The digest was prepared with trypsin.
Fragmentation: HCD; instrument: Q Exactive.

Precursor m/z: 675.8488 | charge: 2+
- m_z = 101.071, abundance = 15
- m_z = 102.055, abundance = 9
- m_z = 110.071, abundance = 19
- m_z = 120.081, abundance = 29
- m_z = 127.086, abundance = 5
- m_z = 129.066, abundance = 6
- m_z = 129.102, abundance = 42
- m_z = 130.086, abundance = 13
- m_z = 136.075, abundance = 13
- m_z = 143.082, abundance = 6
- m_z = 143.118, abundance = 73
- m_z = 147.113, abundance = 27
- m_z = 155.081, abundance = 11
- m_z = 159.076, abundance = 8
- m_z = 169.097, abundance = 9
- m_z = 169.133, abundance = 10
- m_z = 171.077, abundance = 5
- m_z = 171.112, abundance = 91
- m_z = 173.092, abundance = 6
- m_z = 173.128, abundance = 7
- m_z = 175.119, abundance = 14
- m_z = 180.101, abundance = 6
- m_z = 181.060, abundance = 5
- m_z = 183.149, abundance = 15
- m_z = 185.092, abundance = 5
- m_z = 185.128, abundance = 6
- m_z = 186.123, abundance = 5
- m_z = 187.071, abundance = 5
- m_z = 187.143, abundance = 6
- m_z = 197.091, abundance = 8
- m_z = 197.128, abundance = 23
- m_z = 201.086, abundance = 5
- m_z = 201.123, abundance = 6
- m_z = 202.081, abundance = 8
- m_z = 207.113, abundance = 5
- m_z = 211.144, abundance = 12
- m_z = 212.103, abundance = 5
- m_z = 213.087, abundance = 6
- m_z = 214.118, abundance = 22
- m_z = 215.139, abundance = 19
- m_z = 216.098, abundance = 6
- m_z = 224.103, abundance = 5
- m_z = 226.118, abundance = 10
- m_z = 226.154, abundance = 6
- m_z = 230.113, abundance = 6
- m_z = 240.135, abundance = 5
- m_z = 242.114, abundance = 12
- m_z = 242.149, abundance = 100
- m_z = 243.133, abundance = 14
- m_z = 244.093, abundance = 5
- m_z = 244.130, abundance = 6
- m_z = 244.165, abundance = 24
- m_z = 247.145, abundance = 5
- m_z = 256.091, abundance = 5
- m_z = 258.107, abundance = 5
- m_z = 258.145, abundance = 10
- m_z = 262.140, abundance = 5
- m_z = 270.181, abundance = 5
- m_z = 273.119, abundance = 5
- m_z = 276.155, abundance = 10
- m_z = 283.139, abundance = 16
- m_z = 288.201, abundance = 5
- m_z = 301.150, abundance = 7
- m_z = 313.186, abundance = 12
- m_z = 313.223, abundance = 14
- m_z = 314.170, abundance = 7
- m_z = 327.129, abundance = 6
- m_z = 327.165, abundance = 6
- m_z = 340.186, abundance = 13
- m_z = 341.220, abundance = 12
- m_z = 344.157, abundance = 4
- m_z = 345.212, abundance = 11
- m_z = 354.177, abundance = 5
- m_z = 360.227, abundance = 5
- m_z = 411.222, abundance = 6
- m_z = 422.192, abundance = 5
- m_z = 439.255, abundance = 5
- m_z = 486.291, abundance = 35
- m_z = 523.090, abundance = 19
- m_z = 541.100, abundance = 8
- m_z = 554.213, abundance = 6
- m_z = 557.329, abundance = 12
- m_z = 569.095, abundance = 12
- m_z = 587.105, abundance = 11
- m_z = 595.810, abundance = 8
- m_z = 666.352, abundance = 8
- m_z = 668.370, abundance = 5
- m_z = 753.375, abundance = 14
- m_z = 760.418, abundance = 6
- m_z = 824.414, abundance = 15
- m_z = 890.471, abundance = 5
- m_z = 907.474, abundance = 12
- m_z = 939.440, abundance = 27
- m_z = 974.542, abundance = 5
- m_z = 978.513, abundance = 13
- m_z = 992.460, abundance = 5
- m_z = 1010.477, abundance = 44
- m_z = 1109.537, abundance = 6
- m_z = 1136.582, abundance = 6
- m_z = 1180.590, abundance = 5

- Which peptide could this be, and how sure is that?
  AVAVAN(deam)ASSSFTPK
Reliability: 0.99

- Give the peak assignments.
  120.08 = Imm-F; 129.10 = y1-H2O; 130.09 = y1-NH3; 143.12 = a2; 147.11 = y1; 171.11 = b2; 226.15 = y2-H2O; 242.15 = b3; 244.17 = y2; 258.11 = int(AN(deam)A); 270.18 = int(VAV); 313.22 = a4; 341.22 = b4; 345.21 = y3; 753.38 = y7; 824.41 = y8; 939.44 = y9; 992.46 = y10-H2O; 1010.48 = y10; 1109.54 = y11; 1180.59 = y12

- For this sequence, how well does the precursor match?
  Against the calculated m/z of 675.8486, the error is +0.3 ppm.

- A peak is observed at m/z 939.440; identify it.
  The ion at m/z 939.440 is y9, corresponding to the last 9 residues (NASSSFTPK), charge 1+.